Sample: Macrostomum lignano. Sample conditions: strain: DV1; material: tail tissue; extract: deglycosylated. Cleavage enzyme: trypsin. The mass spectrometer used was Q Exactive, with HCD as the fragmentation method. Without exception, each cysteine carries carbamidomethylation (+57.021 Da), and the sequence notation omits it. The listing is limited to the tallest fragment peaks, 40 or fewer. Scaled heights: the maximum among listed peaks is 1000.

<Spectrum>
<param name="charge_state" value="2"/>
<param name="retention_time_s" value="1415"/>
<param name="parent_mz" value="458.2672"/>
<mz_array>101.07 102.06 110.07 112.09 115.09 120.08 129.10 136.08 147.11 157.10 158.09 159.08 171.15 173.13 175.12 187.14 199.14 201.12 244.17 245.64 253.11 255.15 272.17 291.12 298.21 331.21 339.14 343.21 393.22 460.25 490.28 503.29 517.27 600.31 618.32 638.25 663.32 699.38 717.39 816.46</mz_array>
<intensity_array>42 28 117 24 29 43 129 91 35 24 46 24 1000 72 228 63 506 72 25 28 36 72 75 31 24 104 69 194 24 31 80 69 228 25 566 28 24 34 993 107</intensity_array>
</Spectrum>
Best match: VVVTGEGVR
Confidence: 0.99
Mods: none; Error: +1.4 ppm; Explained intensity: 78%; Cleavages seen: 7 of 8; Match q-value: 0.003; Precursor neutral mass: 914.520 Da
Assignments:
  102.06 immonium E
  112.09 immonium R-NH3
  129.10 int. GV-CO
  157.10 int. GV
  158.09 y1-NH3
  159.08 int. TG
  171.15 a2
  173.13 int. VT-CO
  175.12 y1
  199.14 b2
  201.12 int. VT
  298.21 b3
  331.21 y3
  460.25 y4
  517.27 y5
  600.31 y6-H2O
  618.32 y6
  699.38 y7-H2O
  717.39 y7
  816.46 y8